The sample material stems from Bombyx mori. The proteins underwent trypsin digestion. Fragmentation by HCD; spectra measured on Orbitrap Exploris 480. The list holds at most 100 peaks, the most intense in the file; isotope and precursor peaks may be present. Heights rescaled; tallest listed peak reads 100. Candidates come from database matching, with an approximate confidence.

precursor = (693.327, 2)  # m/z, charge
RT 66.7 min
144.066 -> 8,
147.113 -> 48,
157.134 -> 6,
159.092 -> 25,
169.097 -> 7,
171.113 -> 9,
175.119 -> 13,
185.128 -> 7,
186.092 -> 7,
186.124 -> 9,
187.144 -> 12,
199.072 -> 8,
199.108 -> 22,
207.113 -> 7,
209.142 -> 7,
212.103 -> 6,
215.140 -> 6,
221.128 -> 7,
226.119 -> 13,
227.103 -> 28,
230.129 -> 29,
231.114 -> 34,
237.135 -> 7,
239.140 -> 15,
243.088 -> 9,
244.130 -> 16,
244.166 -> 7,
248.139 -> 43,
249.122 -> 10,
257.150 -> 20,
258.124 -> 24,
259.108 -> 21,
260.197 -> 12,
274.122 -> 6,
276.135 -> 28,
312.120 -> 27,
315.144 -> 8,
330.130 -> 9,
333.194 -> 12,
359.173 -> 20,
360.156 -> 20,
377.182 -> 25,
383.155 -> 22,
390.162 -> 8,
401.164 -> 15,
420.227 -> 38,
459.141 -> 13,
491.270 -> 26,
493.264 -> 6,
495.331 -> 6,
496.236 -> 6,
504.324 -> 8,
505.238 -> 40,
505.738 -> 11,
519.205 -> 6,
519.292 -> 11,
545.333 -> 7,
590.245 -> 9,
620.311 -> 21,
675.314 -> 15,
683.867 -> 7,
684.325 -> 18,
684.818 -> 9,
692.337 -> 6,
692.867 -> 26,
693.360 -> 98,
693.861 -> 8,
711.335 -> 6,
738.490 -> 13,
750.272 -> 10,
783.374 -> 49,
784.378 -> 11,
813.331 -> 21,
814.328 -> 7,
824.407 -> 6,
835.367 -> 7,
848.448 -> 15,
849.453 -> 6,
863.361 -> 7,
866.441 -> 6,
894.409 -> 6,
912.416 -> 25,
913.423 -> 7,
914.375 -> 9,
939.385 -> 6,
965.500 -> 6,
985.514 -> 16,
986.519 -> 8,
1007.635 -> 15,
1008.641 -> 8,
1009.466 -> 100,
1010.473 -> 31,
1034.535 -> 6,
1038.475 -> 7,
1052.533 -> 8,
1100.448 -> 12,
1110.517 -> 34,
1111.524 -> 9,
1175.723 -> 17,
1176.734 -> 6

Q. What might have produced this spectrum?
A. QFTPEYEAC(cam)LK (99%)

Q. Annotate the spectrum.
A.
147.11: y1
171.11: int(TP-28)
199.11: int(TP)
221.13: int(FT-28)
227.10: int(PE)
231.11: int(FT-18)
248.14: a2
249.12: int(FT)
258.12: b2-18
259.11: b2-17
260.20: y2
274.12: int(C(cam)L)
276.14: b2
359.17: b3-18
360.16: b3-17
377.18: b3
420.23: y3
491.27: y4
496.24: y8-18^2+
505.24: y8^2+
505.74: y8^2+ 13C
590.25: int(PEYEA)
620.31: y5
684.33: prec-18^2+
684.82: prec-17^2+
783.37: y6
784.38: y6 13C
894.41: y7-18
912.42: y7
913.42: y7 13C
1009.47: y8
1010.47: y8 13C
1110.52: y9
1111.52: y9 13C

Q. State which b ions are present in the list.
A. b2 and b3.